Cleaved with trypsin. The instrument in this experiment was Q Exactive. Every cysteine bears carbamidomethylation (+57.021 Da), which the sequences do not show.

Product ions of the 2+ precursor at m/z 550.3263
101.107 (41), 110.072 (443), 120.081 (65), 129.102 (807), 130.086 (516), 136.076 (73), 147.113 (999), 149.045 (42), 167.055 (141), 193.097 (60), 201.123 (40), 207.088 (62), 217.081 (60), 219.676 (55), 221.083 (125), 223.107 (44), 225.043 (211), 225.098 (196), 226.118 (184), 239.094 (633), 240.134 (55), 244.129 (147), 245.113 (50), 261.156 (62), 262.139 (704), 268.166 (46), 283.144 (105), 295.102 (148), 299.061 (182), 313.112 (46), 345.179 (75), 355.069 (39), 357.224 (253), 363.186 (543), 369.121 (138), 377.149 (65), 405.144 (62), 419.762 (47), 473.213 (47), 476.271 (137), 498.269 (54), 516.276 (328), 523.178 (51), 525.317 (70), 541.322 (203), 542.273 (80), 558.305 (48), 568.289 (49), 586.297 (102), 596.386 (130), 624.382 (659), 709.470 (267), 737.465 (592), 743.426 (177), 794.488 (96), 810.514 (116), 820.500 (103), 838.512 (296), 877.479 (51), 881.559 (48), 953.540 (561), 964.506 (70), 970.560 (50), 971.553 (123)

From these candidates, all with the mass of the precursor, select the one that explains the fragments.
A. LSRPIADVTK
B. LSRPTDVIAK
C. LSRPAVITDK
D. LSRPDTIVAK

Which one? C, LSRPAVITDK. Matches (b and y ions) = 5 for A, 5 for B, 13 for C and 5 for D.

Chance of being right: 99%
Labelled peaks:
y1 147.113
y2 262.139
y3 363.186
y4 476.271
y7 743.426
b2 201.123
b3 357.224
b5 525.317
b6 624.382
b7 737.465
b8 838.512
b8^2 419.762
b9 953.540
y1-H2O 129.102
y1-NH3 130.086
y2-H2O 244.129
y2-NH3 245.113
y3-H2O 345.179
b8-H2O 820.500
a6 596.386
a7 709.470
a8 810.514
parent-H2O^2 541.322
internal TD 217.081
internal PAV 268.166
imm(K) 101.107
Further peaks fit a co-eluting peptide: HSTFIPGTNK [z=2] - b2 225.098, y2 261.156, b4 473.213, y5 516.276, b5 586.297, y8 877.479, y9 964.506